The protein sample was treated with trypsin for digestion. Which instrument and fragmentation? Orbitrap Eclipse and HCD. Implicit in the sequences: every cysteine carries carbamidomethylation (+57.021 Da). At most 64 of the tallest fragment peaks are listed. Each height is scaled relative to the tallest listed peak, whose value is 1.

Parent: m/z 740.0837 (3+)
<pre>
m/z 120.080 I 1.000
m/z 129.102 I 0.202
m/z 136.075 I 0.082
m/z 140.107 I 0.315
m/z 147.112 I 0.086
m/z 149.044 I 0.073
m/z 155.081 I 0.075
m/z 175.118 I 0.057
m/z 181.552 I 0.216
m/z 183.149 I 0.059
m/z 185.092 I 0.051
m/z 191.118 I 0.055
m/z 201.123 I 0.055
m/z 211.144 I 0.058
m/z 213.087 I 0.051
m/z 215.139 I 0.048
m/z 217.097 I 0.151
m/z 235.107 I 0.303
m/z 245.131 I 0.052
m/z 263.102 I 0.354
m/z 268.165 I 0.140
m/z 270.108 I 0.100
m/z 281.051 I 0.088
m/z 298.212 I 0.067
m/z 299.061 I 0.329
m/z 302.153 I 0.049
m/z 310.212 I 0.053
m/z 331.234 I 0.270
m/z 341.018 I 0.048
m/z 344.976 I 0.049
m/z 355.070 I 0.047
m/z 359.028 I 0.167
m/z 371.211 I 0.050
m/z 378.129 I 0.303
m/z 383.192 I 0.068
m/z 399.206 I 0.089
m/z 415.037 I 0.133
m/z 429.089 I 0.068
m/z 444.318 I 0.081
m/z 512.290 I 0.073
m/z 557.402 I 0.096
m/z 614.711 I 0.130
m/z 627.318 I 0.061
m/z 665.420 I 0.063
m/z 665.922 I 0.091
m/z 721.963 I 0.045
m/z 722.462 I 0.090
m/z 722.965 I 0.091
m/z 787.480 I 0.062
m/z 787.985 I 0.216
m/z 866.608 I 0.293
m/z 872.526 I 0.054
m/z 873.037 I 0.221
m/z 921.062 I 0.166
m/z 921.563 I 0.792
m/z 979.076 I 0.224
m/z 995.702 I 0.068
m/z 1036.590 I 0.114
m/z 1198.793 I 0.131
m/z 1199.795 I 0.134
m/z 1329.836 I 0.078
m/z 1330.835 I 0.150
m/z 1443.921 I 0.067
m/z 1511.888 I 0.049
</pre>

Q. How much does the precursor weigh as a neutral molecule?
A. Evaluating 3 × (m/z − 1.00728) gives 2217.229 Da.

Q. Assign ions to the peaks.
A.
147.112,y1 +K
331.234,y2 +K[Propionyl]
444.318,y3 +L
557.402,y4 +L
866.608,y7 +PLV
1198.793,y10 +GFK
1329.836,y11 +M
665.420,y11(2+)
721.963,y12(2+) +L
787.480,y13(2+) +M
921.062,y16(2+) +PGL
263.102,b2 +FD
378.129,b3 +D
129.102,y1-18
235.107,a2
268.165,internal PGL
270.108,internal DPG
302.153,internal GLM
310.212,internal PLV
383.192,internal DPGL
399.206,internal PGLM
512.290,internal PGLML
120.080,immonium F
665.922,y11(2+) iso1
1199.795,y10 iso1

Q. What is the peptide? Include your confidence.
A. FDDPGLMLMGFKPLVLLK[Propionyl]K [90%]

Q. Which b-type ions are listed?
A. b2 and b3.

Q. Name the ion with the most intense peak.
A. The annotation at m/z 120.080 is immonium F, which stands for the immonium ion of phenylalanine.

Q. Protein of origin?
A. X-ray repair cross-complementing protein 6 (XRCC6, P12956, Homo sapiens), residues 340 to 358.

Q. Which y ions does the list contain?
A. y1, y2, y3, y4, y7, y10, y11, y12, y13 and y16.